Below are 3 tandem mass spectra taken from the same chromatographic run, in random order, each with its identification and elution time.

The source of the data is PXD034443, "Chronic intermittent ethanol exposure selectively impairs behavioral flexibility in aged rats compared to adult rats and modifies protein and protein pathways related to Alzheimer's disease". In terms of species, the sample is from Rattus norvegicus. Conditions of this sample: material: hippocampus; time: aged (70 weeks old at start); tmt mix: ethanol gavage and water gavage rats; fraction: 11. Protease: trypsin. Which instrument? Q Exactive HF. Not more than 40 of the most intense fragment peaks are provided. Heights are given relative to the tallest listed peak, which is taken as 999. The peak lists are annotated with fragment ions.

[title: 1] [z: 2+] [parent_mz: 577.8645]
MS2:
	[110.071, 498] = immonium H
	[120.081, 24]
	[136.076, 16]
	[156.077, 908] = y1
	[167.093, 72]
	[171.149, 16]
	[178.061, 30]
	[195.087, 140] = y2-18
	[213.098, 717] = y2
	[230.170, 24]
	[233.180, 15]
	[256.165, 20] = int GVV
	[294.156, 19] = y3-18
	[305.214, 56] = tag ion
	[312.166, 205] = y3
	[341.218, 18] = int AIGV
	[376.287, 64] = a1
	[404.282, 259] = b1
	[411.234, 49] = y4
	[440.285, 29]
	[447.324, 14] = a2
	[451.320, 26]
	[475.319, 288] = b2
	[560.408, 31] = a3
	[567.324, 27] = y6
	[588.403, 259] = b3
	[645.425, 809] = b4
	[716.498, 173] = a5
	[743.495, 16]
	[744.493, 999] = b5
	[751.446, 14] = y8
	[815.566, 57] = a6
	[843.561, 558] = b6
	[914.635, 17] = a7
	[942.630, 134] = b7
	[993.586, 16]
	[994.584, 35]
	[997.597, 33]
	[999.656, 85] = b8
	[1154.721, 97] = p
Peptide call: [+304.2071]-VAIGVVVGH
Posterior probability: 99%
Not ruled out: none found
tR = 65.4 min

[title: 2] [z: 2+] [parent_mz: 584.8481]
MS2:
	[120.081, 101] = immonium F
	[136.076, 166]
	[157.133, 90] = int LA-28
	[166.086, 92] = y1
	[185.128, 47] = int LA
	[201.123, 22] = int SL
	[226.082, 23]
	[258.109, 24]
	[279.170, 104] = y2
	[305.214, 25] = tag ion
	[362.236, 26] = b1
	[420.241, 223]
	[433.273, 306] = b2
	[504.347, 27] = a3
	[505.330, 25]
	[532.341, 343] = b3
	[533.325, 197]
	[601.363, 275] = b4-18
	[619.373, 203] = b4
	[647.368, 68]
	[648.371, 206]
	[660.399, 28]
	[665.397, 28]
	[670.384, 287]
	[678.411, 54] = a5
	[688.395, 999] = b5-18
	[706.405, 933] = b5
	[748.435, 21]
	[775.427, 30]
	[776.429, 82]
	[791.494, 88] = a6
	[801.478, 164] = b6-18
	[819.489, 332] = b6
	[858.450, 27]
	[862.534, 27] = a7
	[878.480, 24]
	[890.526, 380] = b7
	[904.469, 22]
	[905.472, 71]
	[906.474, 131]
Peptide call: [+304.2071]-GAVSSLALF
Posterior probability: 99%
Not ruled out: none found
tR = 97.1 min

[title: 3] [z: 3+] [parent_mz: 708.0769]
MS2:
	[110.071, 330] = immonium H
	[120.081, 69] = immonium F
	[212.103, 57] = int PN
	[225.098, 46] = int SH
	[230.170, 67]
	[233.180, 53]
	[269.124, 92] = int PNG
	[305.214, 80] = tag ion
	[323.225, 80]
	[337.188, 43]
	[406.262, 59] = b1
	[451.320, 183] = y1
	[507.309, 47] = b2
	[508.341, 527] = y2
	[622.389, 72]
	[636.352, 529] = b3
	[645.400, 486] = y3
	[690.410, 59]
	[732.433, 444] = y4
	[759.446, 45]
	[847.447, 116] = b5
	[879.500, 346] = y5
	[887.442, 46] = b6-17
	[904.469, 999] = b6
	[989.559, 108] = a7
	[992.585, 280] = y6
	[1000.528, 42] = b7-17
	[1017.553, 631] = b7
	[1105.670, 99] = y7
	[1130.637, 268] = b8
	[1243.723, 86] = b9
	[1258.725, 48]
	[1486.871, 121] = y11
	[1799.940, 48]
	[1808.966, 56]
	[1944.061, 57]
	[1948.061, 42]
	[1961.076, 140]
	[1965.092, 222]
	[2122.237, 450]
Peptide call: [+304.2071]-TTEPNGLILFSHGK[+304.2071]
Posterior probability: 99%
Not ruled out: none found
tR = 65.2 min